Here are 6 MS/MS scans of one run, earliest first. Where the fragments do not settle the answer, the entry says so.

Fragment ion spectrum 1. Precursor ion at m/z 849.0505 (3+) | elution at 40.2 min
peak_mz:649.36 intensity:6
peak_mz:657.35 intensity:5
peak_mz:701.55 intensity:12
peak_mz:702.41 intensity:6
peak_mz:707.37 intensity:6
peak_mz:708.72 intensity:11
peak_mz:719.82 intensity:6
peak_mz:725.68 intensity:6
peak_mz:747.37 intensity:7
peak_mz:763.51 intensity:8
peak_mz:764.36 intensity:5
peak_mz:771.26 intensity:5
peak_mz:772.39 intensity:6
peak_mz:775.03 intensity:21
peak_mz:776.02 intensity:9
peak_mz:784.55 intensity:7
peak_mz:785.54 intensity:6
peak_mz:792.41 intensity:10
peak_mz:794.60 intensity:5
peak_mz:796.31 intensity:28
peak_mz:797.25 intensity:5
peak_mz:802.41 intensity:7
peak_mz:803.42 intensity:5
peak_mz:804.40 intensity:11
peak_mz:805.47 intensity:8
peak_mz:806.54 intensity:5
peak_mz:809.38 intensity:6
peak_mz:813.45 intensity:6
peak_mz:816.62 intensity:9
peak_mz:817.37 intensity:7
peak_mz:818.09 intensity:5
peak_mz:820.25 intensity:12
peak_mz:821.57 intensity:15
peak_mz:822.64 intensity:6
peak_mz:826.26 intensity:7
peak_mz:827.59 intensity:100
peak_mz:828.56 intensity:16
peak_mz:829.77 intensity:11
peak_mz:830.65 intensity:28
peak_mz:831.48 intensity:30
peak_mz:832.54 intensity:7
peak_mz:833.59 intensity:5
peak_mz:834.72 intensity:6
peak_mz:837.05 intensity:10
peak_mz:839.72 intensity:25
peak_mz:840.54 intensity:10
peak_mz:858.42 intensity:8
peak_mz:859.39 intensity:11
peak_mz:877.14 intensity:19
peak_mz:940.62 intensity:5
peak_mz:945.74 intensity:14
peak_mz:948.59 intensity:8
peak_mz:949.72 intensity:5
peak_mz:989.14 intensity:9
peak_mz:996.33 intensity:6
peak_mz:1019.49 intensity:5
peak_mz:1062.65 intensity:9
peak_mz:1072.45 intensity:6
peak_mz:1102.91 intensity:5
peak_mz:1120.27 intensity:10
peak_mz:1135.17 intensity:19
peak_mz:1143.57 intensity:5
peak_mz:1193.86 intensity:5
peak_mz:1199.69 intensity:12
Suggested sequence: SAFDM[Oxidation]SHGFFPREPIC[Carbamidomethyl]PFEEK at M+1
Confidence in the match: 0.99
Elemental formula: C115H162N28O34S2
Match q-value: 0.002
Precursor neutral mass: 2544.130 Da (M+1 peak)
Fragment ions:
| m/z | ion |
|---|---|
| 649.36 | y5 |
| 809.38 | y6 +C[Carbamidomethyl] |
| 1019.49 | y8 +PI |
| 701.55 | y11^2 +PRE |
| 775.03 | y12^2 +F |
| 877.14 | y14^2 +GF |
| 945.74 | y15^2 +H |
| 989.14 | y16^2 +S |
| 1062.65 | y17^2 +M[Oxidation] |
| 1120.27 | y18^2 +D |
| 796.31 | y19^3 +F |
| 996.33 | b9 |
| 1143.57 | b10 +F |
| 1135.17 | b19^2 |
| 1199.69 | b20^2 +E |
| 859.39 | b15-18^2 |
| 792.41 | b7 or y6-17 |

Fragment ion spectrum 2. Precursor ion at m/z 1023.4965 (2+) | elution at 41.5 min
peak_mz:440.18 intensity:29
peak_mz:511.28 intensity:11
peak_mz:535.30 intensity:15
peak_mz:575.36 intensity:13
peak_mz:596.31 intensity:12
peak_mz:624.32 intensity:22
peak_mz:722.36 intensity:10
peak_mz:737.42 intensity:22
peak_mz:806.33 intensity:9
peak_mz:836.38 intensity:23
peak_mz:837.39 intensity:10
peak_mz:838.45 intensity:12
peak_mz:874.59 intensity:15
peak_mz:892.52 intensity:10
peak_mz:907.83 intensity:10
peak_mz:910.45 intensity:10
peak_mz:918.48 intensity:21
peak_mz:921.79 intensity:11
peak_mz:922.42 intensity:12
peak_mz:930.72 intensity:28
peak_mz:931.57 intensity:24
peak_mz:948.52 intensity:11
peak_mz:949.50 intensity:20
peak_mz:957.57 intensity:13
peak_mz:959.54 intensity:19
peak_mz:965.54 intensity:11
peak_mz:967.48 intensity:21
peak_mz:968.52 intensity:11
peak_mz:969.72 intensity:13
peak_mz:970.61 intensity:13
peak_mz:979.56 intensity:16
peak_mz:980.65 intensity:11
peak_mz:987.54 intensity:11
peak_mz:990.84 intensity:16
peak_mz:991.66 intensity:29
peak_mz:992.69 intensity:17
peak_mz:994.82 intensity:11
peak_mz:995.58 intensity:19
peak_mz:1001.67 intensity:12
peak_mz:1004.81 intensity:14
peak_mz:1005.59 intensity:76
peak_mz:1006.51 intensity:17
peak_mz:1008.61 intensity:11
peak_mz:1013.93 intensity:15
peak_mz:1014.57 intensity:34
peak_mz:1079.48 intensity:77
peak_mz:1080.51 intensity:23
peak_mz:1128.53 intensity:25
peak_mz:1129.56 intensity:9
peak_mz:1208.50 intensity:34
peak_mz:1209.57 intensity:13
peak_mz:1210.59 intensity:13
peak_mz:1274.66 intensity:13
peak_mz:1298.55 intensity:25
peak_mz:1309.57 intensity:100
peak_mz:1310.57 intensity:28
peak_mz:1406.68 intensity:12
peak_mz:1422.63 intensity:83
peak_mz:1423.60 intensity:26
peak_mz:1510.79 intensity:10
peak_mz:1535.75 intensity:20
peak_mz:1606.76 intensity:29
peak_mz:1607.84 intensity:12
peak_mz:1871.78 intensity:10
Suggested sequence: PGGLDAIITEGGENFSQGQR
Confidence in the match: 0.99
Elemental formula: C86H136N26O32
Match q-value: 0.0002
Precursor neutral mass: 2044.978 Da
Fragment ions:
| m/z | ion |
|---|---|
| 575.36 | y5 |
| 722.36 | y6 +F |
| 836.38 | y7 +N |
| 965.54 | y8 +E |
| 1079.48 | y10 +GG |
| 1208.50 | y11 +E |
| 1309.57 | y12 +T |
| 1422.63 | y13 +I |
| 1535.75 | y14 +I |
| 1606.76 | y15 +A |
| 440.18 | b5 |
| 511.28 | b6 +A |
| 624.32 | b7 +I |
| 737.42 | b8 +I |
| 838.45 | b9 +T |
| 967.48 | b10 +E |
| 1871.78 | b19 |
| 949.50 | b10-18 |
| 596.31 | a7 |
| 1014.57 | precursor-18^2 |
| 837.39 | y7 M+1 |
| 968.52 | b10 M+1 |
| 1080.51 | y10 M+1 |
| 1209.57 | y11 M+1 |
| 1310.57 | y12 M+1 |
| 1423.60 | y13 M+1 |
| 1607.84 | y15 M+1 |

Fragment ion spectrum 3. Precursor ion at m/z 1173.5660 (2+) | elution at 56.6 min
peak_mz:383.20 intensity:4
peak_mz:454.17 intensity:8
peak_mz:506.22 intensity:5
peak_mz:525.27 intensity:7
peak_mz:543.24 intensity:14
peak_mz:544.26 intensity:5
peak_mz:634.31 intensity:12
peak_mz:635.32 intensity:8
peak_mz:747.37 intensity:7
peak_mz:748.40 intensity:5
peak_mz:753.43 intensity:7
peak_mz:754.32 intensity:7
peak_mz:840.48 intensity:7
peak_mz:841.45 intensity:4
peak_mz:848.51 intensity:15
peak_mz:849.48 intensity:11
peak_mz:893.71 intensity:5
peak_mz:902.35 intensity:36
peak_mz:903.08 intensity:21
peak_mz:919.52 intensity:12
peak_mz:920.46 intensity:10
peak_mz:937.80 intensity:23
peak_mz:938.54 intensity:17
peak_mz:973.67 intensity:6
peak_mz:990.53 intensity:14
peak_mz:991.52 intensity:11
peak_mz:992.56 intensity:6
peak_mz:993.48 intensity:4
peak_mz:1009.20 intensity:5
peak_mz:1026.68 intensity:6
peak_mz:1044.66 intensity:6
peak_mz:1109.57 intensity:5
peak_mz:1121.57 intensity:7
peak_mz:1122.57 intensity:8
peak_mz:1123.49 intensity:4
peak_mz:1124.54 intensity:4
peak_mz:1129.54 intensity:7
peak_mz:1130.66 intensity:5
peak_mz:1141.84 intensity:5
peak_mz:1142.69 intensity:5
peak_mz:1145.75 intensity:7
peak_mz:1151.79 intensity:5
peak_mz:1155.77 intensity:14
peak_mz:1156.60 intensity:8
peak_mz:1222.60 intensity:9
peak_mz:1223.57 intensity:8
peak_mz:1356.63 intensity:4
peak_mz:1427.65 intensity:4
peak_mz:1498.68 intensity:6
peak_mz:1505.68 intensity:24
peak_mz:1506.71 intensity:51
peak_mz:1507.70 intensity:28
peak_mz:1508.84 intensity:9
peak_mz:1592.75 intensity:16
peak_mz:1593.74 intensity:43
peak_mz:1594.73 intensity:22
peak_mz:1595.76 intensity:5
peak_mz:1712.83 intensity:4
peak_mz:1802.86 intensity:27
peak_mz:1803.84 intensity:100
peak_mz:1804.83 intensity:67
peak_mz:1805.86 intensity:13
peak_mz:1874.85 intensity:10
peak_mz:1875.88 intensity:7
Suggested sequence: no reliable match
Precursor neutral mass: 2345.117 Da

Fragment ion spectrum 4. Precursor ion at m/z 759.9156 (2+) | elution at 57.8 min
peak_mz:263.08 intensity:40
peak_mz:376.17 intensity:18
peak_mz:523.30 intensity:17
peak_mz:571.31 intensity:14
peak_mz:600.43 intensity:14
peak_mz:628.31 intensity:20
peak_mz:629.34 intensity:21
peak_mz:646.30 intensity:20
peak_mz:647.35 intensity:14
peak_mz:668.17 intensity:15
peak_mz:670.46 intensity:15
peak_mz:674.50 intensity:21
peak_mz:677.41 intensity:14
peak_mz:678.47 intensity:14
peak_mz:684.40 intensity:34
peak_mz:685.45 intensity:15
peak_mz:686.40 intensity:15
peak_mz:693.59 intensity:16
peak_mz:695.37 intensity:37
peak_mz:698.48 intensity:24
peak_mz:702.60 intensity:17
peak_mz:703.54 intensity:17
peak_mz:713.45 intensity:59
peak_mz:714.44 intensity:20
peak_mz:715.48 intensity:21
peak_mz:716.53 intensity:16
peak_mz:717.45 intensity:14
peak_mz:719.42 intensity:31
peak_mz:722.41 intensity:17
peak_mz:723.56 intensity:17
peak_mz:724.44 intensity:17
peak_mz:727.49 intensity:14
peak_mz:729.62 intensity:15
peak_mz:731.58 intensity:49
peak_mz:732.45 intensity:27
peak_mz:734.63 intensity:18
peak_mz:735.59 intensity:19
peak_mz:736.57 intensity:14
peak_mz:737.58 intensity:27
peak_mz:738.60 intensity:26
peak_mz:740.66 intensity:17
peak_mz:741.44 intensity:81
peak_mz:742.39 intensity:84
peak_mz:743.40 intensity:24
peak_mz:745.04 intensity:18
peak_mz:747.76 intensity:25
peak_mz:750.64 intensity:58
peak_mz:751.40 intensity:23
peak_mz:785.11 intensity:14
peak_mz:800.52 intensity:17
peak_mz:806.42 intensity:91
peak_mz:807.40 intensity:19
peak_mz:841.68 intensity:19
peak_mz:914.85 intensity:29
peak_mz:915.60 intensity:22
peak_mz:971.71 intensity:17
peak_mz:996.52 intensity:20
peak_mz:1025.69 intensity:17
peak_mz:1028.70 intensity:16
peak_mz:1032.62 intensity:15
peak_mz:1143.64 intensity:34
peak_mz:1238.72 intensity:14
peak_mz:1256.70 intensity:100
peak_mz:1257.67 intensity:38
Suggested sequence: AATTAALLSPFLVPM[Oxidation]
Confidence in the match: 0.85
Runners-up: something unlisted, probability 0.15
Elemental formula: C70H115N15O20S
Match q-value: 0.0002
Precursor neutral mass: 1517.817 Da
Fragment ions:
| m/z | ion |
|---|---|
| 263.08 | y2 +PM[Oxidation] |
| 719.42 | y6 |
| 806.42 | y7 +S |
| 1032.62 | y9 +LL |
| 600.43 | b7 |
| 713.45 | b8 +L |
| 800.52 | b9 +S |
| 1256.70 | b13 |
| 695.37 | b8-18 |
| 1238.72 | b13-18 |
| 750.64 | precursor-18^2 |
| 714.44 | b8 M+1 |
| 807.40 | y7 M+1 |
| 1257.67 | b13 M+1 |

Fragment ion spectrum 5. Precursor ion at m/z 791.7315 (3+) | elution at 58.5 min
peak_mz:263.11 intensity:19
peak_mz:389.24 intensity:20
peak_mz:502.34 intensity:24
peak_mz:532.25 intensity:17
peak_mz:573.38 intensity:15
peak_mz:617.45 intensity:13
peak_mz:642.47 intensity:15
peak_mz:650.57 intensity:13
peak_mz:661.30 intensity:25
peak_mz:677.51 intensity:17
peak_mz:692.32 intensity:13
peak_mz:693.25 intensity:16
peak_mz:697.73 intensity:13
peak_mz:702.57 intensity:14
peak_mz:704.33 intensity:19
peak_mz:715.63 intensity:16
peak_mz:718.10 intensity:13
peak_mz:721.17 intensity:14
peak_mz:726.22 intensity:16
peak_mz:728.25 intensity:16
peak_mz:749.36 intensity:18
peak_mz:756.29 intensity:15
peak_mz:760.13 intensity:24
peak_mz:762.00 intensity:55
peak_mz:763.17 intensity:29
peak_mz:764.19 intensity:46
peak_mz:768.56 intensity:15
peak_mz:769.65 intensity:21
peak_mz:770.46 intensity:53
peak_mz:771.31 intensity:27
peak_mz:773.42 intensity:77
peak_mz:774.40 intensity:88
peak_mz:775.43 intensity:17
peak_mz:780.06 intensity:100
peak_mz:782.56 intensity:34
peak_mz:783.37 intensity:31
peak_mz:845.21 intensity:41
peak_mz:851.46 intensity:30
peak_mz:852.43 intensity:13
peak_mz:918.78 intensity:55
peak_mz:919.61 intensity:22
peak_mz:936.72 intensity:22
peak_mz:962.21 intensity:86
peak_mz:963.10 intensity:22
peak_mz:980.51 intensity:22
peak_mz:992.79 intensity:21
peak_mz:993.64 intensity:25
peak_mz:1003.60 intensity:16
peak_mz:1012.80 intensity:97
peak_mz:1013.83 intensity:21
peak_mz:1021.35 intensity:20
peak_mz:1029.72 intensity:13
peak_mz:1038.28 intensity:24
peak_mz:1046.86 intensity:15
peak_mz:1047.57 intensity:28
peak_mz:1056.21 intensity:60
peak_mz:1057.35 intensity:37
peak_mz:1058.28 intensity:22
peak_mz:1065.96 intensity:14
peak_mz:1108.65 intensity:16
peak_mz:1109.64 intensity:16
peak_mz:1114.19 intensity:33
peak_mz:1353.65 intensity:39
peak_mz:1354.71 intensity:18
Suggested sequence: LEEKTAAYDIMQEFMALELK
Confidence in the match: 0.99
Elemental formula: C106H169N23O34S2
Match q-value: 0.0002
Precursor neutral mass: 2372.173 Da
Fragment ions:
| m/z | ion |
|---|---|
| 389.24 | y3 +ELK |
| 502.34 | y4 +L |
| 573.38 | y5 +A |
| 704.33 | y6 +M |
| 851.46 | y7 +F |
| 980.51 | y8 +E |
| 1108.65 | y9 +Q |
| 1065.96 | y18^2 |
| 1021.35 | b9 |
| 697.73 | b12^2 +IMQ |
| 762.00 | b13^2 +E |
| 936.72 | b16^2 +FMA |
| 1114.19 | b19^2 +LEL |
| 852.43 | y7 M+1 |

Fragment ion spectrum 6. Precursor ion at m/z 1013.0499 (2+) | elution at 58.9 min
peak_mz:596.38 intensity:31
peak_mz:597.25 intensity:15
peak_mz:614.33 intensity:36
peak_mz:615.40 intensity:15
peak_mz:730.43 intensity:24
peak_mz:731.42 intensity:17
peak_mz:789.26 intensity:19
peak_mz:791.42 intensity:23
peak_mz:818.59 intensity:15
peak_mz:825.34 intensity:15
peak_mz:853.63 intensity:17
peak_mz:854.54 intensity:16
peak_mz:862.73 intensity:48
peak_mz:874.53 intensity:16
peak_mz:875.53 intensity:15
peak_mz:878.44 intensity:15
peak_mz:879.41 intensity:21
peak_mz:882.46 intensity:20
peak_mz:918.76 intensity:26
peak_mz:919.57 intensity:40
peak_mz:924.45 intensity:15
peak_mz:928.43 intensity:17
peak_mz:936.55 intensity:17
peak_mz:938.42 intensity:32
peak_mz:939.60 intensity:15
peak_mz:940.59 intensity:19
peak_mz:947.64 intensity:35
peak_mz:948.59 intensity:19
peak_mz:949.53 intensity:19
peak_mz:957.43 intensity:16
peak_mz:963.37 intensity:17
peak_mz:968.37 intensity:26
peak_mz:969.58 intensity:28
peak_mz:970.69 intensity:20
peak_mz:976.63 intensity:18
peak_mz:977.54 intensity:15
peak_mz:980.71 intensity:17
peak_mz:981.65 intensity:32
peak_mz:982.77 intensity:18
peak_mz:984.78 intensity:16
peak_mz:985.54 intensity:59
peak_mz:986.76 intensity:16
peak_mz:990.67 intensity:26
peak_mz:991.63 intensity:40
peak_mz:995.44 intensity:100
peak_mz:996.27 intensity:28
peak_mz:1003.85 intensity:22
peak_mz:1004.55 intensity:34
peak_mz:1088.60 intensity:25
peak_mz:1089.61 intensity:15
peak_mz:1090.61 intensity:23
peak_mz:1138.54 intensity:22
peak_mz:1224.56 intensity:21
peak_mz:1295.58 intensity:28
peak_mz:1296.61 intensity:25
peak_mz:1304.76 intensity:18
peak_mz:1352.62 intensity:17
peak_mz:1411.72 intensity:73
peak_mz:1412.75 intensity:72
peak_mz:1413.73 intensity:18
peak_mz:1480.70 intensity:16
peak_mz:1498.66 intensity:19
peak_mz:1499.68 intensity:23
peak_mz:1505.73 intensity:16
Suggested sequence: LVATAASPPAGC[Carbamidomethyl]QAPIAFLGL
Confidence in the match: 0.90
Elemental formula: C92H149N23O26S
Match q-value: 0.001
Precursor neutral mass: 2024.085 Da
Fragment ions:
| m/z | ion |
|---|---|
| 730.43 | y7 |
| 1411.72 | y14 |
| 1498.66 | y15 +S |
| 614.33 | b7 |
| 879.41 | b10 +PPA |
| 936.55 | b11 +G |
| 1224.56 | b13 +C[Carbamidomethyl]Q |
| 1295.58 | b14 +A |
| 1505.73 | b16 +PI |
| 1480.70 | y15-18 |
| 596.38 | b7-18 |
| 597.25 | b7-18 M+1 |
| 1296.61 | b14 M+1 |
| 1412.75 | y14 M+1 |

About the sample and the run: Recorded for this sample: run type: standard; material: synthetic tryptic peptide pool. Instrument: Orbitrap Fusion ETD (fragmentation by CID). The fragment scans are low resolution (about ±0.5 m/z). Origin: chemical peptide synthesis.